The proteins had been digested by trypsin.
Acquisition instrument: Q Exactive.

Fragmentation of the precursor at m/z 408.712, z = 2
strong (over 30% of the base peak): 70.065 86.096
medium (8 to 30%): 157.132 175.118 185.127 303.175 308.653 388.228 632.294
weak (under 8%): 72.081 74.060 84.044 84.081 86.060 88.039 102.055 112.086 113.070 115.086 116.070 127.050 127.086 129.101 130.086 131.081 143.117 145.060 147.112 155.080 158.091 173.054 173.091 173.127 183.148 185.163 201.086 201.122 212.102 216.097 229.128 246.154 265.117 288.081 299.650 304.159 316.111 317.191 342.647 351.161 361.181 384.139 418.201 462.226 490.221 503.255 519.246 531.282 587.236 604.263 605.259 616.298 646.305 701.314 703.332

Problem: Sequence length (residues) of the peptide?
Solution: Residues: 8.

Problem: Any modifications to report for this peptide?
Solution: Modifications to report: none.

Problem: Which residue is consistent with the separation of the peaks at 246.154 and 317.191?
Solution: Between the peaks lies a gap of 71.037, matching alanine (A), for which the residue mass is 71.037.

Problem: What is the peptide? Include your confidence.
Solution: LAEDAAAR
Match confidence: 99%

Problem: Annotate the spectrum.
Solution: 86.096 -> Imm-L/I, 157.132 -> a2, 175.118 -> y1, 388.228 -> y4, 185.127 -> b2, 632.294 -> y6, 703.332 -> y7, 503.255 -> y5, 158.091 -> y1-NH3, 88.039 -> Imm-D, 112.086 -> Imm-R-NH3, 102.055 -> Imm-E, 84.044 -> Imm-E-H2O, 246.154 -> y2, 173.091 -> int AE-CO, 317.191 -> y3, 229.128 -> y2-NH3, 201.086 -> int AE, 316.111 -> int AED

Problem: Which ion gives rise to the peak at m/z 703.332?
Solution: Assignment for m/z 703.332: y7, i.e. the last 7 residues (AEDAAAR), charge 1+.

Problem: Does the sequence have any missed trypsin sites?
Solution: None present.